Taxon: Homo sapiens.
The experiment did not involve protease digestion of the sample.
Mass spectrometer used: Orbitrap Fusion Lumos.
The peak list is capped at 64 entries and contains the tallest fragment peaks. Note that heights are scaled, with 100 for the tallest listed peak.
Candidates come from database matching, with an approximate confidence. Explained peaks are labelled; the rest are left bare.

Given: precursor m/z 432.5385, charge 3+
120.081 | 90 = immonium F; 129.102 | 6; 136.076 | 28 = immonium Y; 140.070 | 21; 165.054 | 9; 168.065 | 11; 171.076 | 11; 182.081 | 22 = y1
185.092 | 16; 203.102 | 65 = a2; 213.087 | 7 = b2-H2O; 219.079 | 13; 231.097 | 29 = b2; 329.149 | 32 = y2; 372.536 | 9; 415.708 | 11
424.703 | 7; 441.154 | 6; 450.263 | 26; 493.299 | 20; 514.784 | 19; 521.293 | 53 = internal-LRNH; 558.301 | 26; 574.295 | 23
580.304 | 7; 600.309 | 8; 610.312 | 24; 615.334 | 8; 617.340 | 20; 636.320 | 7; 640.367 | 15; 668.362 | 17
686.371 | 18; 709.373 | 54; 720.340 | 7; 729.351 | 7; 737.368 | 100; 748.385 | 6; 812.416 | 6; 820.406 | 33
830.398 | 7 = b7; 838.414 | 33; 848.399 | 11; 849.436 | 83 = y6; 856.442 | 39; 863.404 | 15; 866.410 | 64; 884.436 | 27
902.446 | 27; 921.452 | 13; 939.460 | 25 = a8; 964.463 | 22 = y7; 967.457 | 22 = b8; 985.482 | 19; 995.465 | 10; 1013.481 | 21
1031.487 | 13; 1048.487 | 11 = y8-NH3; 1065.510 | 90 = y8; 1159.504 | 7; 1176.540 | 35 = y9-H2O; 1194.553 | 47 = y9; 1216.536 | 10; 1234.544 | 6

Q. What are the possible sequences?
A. TETDLRNHFY (0.99)

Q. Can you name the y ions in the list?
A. y1, y2, y6, y7, y8 and y9.

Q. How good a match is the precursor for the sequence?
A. The deviation from the calculated m/z of 432.5387 is -0.4 ppm.

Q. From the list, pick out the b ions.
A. b2, b7 and b8.